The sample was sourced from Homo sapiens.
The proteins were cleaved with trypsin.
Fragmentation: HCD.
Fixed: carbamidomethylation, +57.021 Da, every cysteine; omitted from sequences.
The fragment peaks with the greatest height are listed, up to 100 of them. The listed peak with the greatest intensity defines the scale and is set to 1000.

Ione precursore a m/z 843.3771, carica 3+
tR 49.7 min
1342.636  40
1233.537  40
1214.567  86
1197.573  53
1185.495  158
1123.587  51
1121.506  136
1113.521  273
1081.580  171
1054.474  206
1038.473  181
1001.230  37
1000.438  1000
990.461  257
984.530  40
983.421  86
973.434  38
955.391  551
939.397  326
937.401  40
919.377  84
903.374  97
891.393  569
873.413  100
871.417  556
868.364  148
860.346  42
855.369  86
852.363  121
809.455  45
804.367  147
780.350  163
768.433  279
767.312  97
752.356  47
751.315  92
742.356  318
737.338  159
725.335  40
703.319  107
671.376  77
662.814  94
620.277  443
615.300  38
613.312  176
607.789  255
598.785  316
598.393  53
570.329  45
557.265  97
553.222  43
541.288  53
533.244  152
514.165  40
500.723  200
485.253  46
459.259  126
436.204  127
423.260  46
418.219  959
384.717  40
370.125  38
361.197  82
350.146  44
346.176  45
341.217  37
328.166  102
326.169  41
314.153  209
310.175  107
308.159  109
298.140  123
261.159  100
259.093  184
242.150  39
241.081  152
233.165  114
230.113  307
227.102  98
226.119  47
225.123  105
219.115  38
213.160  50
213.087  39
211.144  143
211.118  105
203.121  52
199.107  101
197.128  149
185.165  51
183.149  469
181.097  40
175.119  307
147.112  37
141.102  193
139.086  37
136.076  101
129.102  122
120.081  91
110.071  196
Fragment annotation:
* 175.119 = y1 +R
* 361.197 = y2 +W
* 418.219 = y3 +G
* 533.244 = y4 +D
* 620.277 = y5 +S
* 751.315 = y6 +M
* 852.363 = y7 +T
* 939.397 = y8 +S
* 1038.473 = y9 +V
* 213.160 = b2 +VL
* 341.217 = b3 +Q
* 185.165 = a2
Hits:
1. VLQCQEEELTQMVSTMSDGWR at M+1 [toss-up, 60%]
2. VLQCQEEELTQ(deam)MVSTMSDGWR [long shot, 15%]
3. VLQCQ(deam)EEELTQMVSTMSDGWR [long shot, 10%]
Taxon: Homo sapiens | Measured neutral mass: 2527.109 Da (M+1 peak)